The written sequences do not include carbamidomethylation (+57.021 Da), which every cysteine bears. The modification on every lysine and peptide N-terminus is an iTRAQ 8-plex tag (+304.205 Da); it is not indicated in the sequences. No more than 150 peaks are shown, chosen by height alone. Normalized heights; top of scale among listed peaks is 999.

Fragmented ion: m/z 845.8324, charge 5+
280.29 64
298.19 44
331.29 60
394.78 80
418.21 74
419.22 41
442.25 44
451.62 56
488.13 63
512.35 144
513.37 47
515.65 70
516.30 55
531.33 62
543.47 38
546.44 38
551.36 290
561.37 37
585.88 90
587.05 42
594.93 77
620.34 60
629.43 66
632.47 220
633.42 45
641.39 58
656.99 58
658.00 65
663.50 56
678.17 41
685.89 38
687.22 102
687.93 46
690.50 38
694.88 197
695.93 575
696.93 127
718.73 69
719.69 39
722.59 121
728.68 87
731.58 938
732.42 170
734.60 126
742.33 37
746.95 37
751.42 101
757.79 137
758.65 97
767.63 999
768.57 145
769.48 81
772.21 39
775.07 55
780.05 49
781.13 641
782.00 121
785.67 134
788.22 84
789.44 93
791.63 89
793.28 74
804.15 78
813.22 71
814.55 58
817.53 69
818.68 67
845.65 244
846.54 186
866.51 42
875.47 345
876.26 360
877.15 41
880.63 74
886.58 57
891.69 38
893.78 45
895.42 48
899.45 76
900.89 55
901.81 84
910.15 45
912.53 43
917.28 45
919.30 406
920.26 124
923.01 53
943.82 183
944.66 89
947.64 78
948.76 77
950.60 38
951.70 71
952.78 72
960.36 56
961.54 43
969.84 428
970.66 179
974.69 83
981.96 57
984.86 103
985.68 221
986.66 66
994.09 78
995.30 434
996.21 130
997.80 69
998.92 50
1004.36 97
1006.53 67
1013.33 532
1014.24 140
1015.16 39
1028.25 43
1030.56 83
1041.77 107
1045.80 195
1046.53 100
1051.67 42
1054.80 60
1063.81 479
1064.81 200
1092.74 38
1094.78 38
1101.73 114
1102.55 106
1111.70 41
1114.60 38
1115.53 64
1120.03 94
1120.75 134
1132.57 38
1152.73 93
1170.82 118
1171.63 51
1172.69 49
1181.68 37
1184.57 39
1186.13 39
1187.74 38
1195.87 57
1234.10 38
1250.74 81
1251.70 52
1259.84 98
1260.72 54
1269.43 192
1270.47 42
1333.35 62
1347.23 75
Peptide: HACDLEASSDAVEPVTLTSTSSEPGKDTVTISGVR (99%)
Modified residues: only the fixed ones
Elemental formula: C163[13C]14H294N48[15N]2O66S
Theoretical neutral mass: 4224.1317 Da
Matched intensity: 40%
Backbone bonds with an ion: 18 of 34
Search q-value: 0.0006
Neutral mass: 4224.126 Da
Residues whose order the peaks leave open: A2-D4, L5-E6, S8-D10, A11-V15, T18-S19, S22-E23, P24-K26, D27-T28, G33-R35
Assigned peaks: 331.29 y3, 418.21 y4, 442.25 b1, 531.33 y5, 551.36 b7++, 632.47 y6, 633.42 y6 iso1, 695.93 b10++, 731.58 y7, 732.42 y7 iso1, 767.63 y12++, 781.13 b12++ or y20+++, 788.22 b4, 875.47 y14++, 919.30 y15++, 947.64 y9, 969.84 y16++, 1013.33 y17++ or y27+++, 1030.56 b6, 1063.81 y18++, 1120.03 y19++, 1170.82 y20++, 1259.84 y22-H2O++

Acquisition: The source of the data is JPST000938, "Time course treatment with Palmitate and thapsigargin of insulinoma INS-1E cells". Organism of origin: Rattus rattus. Recorded for this sample: material: INS-1E insulinoma cells; strain: INS-1E. Protein digestion was performed with trypsin. MS instrument: LTQ Orbitrap Velos | fragmentation: CID. Expect fragment mass errors of up to 0.5 m/z.